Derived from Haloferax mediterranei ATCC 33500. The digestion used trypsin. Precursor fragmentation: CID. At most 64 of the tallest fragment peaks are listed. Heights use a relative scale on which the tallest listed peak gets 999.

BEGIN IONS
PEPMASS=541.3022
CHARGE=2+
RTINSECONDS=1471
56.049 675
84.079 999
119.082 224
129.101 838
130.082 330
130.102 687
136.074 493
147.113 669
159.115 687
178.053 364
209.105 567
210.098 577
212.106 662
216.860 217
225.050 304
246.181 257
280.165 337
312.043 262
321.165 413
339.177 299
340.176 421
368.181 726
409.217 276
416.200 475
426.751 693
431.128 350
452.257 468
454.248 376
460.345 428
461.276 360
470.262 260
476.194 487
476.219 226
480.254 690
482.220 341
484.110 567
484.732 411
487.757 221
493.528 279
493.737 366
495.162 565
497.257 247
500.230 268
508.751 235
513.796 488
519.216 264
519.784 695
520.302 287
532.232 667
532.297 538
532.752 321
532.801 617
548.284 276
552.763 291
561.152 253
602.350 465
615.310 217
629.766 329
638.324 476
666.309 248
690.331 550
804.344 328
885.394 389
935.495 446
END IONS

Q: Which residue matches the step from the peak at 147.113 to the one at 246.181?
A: Delta = 99.068; match: valine (V) (residue mass 99.068).

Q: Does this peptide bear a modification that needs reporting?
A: No, none to report.

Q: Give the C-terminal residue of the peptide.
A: Lysine, K.

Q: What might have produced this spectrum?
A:
1) GTAHLGTPTVK (high)

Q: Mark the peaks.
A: 129.101 -> y1-H2O, 426.751 -> y8++, 480.254 -> b5, 147.113 -> y1, 212.106 -> b3-H2O, 532.801 -> p-H2O++ isotope, 532.297 -> p-H2O++, 638.324 -> b7, 602.350 -> y6, 935.495 -> b10, 246.181 -> y2